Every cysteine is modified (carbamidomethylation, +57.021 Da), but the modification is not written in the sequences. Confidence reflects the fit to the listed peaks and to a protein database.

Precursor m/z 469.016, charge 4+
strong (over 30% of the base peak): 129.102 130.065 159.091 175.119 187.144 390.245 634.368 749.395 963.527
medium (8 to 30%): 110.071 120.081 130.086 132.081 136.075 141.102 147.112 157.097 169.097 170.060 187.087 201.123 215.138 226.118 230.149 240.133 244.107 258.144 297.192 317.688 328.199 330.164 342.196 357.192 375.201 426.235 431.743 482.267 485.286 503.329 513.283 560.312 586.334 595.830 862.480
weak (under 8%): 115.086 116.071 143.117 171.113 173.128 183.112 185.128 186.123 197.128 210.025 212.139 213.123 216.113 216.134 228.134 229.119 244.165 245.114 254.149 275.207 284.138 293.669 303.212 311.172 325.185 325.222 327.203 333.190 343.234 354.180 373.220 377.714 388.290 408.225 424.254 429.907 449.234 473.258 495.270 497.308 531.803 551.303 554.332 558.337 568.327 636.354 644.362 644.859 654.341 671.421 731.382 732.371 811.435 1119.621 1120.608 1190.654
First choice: TKLGWPAGVTLDMISKR
Conf.: 98%
PTMs: none
Chemical formula: C84H141N23O23S
Monoisotopic mass: 1872.0291 Da
Matched intensity: 75%
Protein: Low-density lipoprotein receptor-related protein 2 (LRP2, P98164)
Measured neutral mass: 1872.035 Da
Order taken from the database: T1-K2, G4-W5
Annotation:
129.102: int. GV-CO
141.102: int. PA-CO
143.117: int. LG-CO
157.097: int. GV
159.091: imm. W
169.097: int. PA
171.113: int. LG
173.128: int. VT-CO
175.119: y1
183.112: int. VT-H2O
187.144: int. TL-CO
197.128: int. TL-H2O
201.123: int. VT
212.139: b2-H2O
213.123: b2-NH3
215.138: int. TL
216.113: int. GW-CO
216.134: int. SK
226.118: int. PAG
228.134: int. AGV
229.119: int. LD
230.149: b2
240.133: int. GVT-H2O
244.107: int. GW
258.144: int. GVT
284.138: int. WP
293.669: b5 2+
303.212: y2
317.688: y5 2+
325.185: int. PAGV
325.222: b3-H2O
330.164: int. TLD
333.190: b6-H2O 2+
342.196: b6 2+
343.234: b3
357.192: int. LGW
373.220: y3-NH3
375.201: y6 2+
377.714: b7 2+
390.245: y3
426.235: int. PAGVT
429.907: y12 3+
431.743: y7 2+
473.258: y8-H2O 2+
482.267: y8 2+
485.286: int. KLGW
503.329: y4
531.803: y9 2+
551.303: y10-H2O 2+
558.337: a5
560.312: y10 2+
568.327: b5-H2O
586.334: b5
595.830: y11 2+
634.368: y5
644.362: y12 2+
731.382: y6-H2O
732.371: y6-NH3
749.395: y6
862.480: y7
963.527: y8
1119.621: y10
1190.654: y11

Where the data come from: This one is from Homo sapiens. Conditions of this sample: material: urine; clinical group: healthy; extract: protein fraction (ultrafiltration retentate, digested); fraction: fraction 7-9; method: LC-MS/MS, Q Exactive. MS/MS fragmentation: HCD.